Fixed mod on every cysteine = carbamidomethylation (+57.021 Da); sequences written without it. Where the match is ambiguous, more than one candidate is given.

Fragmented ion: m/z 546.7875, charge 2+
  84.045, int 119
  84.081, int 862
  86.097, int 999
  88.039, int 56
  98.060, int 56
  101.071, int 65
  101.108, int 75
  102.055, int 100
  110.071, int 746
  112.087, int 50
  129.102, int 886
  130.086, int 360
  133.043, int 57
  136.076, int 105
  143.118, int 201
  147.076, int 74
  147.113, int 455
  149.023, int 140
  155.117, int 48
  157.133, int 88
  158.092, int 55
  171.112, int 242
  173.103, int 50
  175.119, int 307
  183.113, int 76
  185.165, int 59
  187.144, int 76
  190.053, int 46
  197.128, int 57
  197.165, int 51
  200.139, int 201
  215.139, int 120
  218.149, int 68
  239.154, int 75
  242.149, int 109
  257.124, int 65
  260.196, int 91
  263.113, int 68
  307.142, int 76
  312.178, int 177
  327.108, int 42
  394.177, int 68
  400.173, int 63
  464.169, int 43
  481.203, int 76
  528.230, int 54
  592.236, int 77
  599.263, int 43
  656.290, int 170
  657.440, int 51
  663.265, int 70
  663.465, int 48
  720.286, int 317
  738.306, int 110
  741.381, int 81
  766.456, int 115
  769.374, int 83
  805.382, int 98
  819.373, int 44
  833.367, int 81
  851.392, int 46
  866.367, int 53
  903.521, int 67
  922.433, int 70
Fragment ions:
m/z 147.113: y1 +K
m/z 260.196: y2 +I
m/z 766.456: y7
m/z 903.521: y8 +H
m/z 190.053: b1 +(ac)-M(ox)
m/z 327.108: b2 +H
m/z 464.169: b3 +H
m/z 663.265: b5 +QA
m/z 720.286: b6 +G
m/z 833.367: b7 +L
m/z 129.102: y1-H2O
m/z 130.086: y1-NH3
m/z 263.113: b2-CH4SO
m/z 400.173: b3-CH4SO
m/z 528.230: b4-CH4SO
m/z 599.263: b5-CH4SO
m/z 656.290: b6-CH4SO
m/z 769.374: b7-CH4SO
m/z 257.124: internal-QAG
m/z 84.045: imm(Q-NH3)
m/z 84.081: imm(K-NH3)
m/z 86.097: imm(L/I)
m/z 101.071: imm(Q)
m/z 101.108: imm(K)
m/z 110.071: imm(H)
ID: (ac)-M(ox)HHQAGLIK (90%)
Modifications: acetylation on the N-terminus and oxidation on M1
Precursor mass error: +5.3 ppm
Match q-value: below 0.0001
Observed mass: 1091.560 Da
Apparently also in the isolation window: VAAIEQSSCK, charge 2, m/z 546.77; its peaks: b2 171.112, b3 242.149, y2 307.142, y3 394.177, y4 481.203, y6 738.306, y7 851.392, y8 922.433

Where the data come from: Taxon: Schistosoma mansoni. Digestion of the proteins employed trypsin.